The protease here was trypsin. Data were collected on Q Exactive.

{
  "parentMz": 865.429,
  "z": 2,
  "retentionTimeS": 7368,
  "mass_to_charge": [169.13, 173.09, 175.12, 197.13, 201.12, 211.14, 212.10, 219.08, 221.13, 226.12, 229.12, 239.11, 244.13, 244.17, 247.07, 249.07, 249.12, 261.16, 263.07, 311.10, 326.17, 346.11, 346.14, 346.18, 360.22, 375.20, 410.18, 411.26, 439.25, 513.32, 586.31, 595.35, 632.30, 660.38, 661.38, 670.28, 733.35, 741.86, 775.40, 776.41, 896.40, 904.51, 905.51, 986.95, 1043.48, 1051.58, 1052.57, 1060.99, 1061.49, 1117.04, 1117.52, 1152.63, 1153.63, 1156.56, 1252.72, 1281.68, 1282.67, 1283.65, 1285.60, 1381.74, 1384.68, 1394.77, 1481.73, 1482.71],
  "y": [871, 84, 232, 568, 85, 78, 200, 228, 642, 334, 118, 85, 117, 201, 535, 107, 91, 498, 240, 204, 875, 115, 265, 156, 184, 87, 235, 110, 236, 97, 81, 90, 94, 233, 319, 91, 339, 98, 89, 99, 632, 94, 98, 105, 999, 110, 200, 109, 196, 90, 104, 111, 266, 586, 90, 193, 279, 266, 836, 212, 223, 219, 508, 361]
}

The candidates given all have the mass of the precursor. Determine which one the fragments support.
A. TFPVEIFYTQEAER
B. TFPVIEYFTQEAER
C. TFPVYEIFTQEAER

Answer: A
Matched b and y ions stand at 12 for A, 10 for B and 9 for C.

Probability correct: 90%
Ion assignments: y1 175.12, a2 221.13, b2 249.12, int(PVE) 326.17, b3 346.18, y3 375.20, int(PVEI) 439.25, y5 632.30, y6 733.35, y7 896.40, y8 1043.48, y9 1156.56, y10 1285.60, y11 1384.68, y12 1481.73